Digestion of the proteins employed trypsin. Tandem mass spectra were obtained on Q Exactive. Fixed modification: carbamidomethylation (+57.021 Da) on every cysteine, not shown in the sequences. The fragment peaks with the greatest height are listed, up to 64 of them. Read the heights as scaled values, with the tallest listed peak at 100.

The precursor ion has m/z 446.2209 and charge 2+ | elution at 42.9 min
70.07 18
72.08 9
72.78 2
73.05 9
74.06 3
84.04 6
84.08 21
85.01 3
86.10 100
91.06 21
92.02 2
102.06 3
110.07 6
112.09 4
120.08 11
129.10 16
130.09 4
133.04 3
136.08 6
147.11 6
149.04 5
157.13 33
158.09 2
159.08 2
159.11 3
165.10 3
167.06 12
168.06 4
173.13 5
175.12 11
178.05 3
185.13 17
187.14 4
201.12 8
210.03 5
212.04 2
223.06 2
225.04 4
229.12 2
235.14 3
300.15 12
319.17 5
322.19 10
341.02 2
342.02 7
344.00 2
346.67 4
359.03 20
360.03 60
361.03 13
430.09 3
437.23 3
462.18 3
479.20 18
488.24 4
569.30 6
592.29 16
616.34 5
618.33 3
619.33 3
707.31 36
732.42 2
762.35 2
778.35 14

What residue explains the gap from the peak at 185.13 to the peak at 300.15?
Observed 115.02, residue mass 115.03, matched to aspartate (D).

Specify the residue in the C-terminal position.
R, arginine.

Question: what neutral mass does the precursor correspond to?
890.427 Da, obtained as 2 × (m/z − 1.00728).

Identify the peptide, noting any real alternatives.
LADLCSGR (99%)

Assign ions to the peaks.
86.10,immonium L/I
112.09,immonium R-NH3
133.04,immonium C(cam)
157.13,a2
158.09,y1-NH3
175.12,y1
185.13,b2
201.12,DL-CO internal
229.12,DL internal
300.15,b3
319.17,y3
462.18,y4-NH3
479.20,y4
592.29,y5
707.31,y6
778.35,y7

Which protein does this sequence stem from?
IP16861p (l(2)01289, A2RVF1), residues 113 to 120 (shared; other genes: 1).

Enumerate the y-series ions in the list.
y1, y3, y4, y5, y6 and y7.

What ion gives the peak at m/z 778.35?
Assignment for m/z 778.35: y7, i.e. the last 7 residues (ADLCSGR), charge 1+.

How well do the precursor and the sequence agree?
The m/z should be 446.2213 in theory, so the error is -0.8 ppm.